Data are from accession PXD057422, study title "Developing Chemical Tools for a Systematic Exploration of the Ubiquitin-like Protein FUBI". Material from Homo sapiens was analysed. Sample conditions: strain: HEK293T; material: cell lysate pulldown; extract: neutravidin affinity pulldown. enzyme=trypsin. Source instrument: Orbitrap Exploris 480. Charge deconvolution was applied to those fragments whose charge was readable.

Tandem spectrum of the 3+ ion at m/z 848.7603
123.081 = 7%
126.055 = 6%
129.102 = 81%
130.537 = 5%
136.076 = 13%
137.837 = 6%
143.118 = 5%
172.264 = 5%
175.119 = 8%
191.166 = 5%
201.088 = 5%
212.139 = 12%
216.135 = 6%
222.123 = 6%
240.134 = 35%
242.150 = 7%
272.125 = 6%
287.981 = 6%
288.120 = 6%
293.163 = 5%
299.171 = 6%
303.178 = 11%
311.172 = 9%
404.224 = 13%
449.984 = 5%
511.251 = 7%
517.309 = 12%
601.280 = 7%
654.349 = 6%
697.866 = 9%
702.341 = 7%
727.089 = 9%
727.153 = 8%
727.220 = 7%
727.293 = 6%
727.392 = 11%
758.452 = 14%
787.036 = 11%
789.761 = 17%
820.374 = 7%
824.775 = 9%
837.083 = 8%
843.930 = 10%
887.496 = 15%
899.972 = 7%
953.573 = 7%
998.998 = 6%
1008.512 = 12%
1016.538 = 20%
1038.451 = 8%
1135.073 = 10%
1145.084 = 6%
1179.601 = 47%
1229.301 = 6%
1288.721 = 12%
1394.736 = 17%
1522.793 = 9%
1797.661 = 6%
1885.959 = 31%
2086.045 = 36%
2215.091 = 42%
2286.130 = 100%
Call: (ac)-SKAEAESLYQSKYEELQITAGR at M+1
Est. probability: 60%
Could also be: SK(ac)AEAESLYQSKYEELQITAGR at M+1 (40%)
Protein match: Keratin, type II cytoskeletal 1 (KRT1, P04264) | Taxon: Homo sapiens
Annotated peaks for the leading candidate:
136.076 → immonium Y
175.119 → y1
201.088 → internal-AE
216.135 → internal-SK
240.134 → b2-H2O
242.150 → internal-LQ
272.125 → internal-AEA
288.120 → internal-AES
303.178 → y3
311.172 → b3-H2O
404.224 → y4
511.251 → b9²⁺
517.309 → y5
654.349 → y11²⁺
697.866 → y12²⁺
758.452 → y7
820.374 → b14-NH3²⁺
887.496 → y8
899.972 → y15²⁺
998.998 → y17-H2O²⁺
1016.538 → y9
1179.601 → y10
1394.736 → y12
1522.793 → y13
1885.959 → y16
2086.045 → y18
2215.091 → y19
2286.130 → y20